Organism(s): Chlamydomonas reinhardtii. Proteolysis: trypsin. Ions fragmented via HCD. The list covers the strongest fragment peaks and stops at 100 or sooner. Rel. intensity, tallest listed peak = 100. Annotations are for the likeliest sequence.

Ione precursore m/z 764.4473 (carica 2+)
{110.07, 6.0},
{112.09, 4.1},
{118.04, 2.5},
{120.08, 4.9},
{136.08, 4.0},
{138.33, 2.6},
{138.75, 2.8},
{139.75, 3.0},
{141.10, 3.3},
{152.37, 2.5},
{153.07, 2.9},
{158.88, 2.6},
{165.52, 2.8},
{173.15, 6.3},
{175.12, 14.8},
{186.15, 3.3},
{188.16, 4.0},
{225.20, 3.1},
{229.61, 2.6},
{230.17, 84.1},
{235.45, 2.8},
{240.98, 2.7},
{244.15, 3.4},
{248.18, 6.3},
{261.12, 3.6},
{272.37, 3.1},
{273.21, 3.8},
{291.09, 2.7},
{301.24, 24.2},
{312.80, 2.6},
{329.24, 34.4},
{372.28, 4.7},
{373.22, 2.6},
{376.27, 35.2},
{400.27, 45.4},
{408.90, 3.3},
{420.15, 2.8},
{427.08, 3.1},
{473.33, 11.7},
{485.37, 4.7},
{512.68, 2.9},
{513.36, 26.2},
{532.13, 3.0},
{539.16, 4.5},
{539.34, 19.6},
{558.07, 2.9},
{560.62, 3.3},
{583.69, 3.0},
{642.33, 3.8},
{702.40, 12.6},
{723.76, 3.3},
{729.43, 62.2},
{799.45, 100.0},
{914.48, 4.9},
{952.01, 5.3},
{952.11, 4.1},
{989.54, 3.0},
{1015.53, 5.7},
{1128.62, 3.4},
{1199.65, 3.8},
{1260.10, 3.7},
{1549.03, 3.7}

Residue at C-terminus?
Lysine [K].

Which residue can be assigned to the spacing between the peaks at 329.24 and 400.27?
Difference 71.03, in line with alanine (A) (residue mass 71.04).

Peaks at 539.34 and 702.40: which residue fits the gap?
They sit 163.06 apart, and that matches tyrosine (Y) (residue mass 163.06).

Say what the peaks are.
{"y1 +K(tmt)": 376.27, "y2 +Y": 539.34, "y3 +Y": 702.40, "y4 +P": 799.45, "y5 +D": 914.48, "y6 +T": 1015.53, "y7 +I": 1128.62, "y8 +A": 1199.65, "b1 +(tmt)-V": 329.24, "b2 +A": 400.27, "b3 +I": 513.36, "b5 +TD": 729.43, "b7 +PY": 989.54, "a1": 301.24, "a2": 372.28, "a3": 485.37, "PY internal": 261.12, "imm Y": 136.08, "tag ion": 230.17}

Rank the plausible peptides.
* (tmt)-VAITDPYYK(tmt) (firm)